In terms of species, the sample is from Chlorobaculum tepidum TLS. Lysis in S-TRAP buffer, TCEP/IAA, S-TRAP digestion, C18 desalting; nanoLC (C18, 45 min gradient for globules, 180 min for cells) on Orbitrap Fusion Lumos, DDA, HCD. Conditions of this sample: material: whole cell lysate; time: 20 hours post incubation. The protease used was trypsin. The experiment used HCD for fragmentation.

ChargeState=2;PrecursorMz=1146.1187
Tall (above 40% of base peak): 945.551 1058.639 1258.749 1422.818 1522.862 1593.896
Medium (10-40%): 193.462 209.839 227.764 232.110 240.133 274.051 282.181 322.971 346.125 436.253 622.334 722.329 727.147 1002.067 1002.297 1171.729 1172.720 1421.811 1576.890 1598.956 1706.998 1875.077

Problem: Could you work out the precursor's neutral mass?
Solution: M = (m/z − 1.00728) × 2 = 2290.223 Da.

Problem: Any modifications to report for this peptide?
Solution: Modifications to report: none.

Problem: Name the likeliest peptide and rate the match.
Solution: TDEAPALATYSLLPIIQAFTR, firm

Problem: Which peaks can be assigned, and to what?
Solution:
945.551  y(8)
1522.862  y(13)
1258.749  y(11)
1593.896  y(14)
1422.818  y(12) isotope
1058.639  y(9)
282.181  int PAL
1421.811  y(12)
346.125  b(3)
1706.998  y(15)
1576.890  y(14)-17
1875.077  y(17)
622.334  y(5)
1171.729  y(10)
240.133  int APA